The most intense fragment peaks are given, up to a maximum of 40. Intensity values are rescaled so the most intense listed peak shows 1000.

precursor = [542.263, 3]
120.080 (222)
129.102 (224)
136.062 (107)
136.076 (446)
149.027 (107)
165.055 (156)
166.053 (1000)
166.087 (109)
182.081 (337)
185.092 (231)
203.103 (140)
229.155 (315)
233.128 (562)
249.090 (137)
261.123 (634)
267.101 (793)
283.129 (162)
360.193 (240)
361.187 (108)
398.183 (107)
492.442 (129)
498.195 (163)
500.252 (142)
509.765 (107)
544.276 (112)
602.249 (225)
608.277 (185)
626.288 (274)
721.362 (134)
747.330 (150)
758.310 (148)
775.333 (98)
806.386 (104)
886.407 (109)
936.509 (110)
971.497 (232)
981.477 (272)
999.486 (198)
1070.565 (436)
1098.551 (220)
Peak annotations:
- Y immonium, 136.076
- y1, 166.053
- y2-CH4SO, 203.103
- a2, 233.128
- y2-H2O, 249.090
- b2, 261.123
- y2, 267.101
- internal-PYV, 360.193
- b3, 398.183
- b9++, 500.252
- y5-H2O, 608.277
- y5, 626.288
- y6-H2O, 721.362
- b7, 758.310
- b8, 886.407
- a9, 971.497
- b9-H2O, 981.477
- b9, 999.486
Peptide call: YPHGSTDKLPYVTM(+15.99) (high, 99%)
Bond coverage: 7 of 13
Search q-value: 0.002
Source protein: Proteasome subunit beta type-7 (PSMB7, Q99436)
Measured neutral mass: 1623.767 Da
Residues the ladder does not order: Y1-P2, G4-D7, P10-V12

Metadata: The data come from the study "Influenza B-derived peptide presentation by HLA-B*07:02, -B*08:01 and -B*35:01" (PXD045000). The sample originates from Homo sapiens. Experimental condition: strain: C1R.B*35:01; material: B-lymphoblastoid cells; genotype: transfected with HLA-B*35:01; treatment: uninfected; extract: HLA class I peptides immunopurified with W6/32 antibody; fraction: pool 2. Digestion: none; peptides measured without protease treatment. Instrument of acquisition: Q Exactive.